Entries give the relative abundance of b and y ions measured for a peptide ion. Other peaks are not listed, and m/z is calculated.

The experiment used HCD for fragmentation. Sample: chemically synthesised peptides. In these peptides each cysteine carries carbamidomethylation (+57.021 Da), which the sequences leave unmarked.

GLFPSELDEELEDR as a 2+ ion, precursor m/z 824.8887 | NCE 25
171.113	3	b2+
175.119	2	y1+
290.146	2	y2+
318.181	7	b3+
419.188	2	y3+
532.273	2	y4+
631.309	1	b6+
661.315	2	y5+
666.302	100	y11++
739.836	35	y12++
744.393	1	b7+
790.358	4	y6+
905.385	7	y7+
1018.469	5	y8+
1147.511	3	y9+
1234.543	5	y10+
1331.596	22	y11+

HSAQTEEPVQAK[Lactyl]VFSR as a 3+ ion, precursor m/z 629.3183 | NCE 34
175.119	63	y1+
225.098	12	b2+
262.151	14	y2+
354.706	7	y5++
409.219	29	y3+
424.194	23	b4+
508.288	28	y4+
525.242	8	b5+
552.314	9	y9++
654.284	23	b6+
708.404	36	y5+
779.441	71	y6+
783.327	100	b7+
907.500	82	y7+
979.448	16	b9+
1006.568	18	y8+
1103.621	23	y9+
1178.544	8	b11+

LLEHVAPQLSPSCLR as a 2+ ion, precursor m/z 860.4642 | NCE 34
175.119	17	y1+
227.175	5	b2+
288.203	20	y2+
493.277	27	b4+
592.345	24	b5+
632.318	8	y5+
663.382	14	b6+
682.859	6	y12++
719.350	8	y6+
747.380	2	y13++
832.435	4	y7+
1057.546	100	y9+
1128.583	85	y10+
1227.651	32	y11+
1364.710	6	y12+
1493.753	3	y13+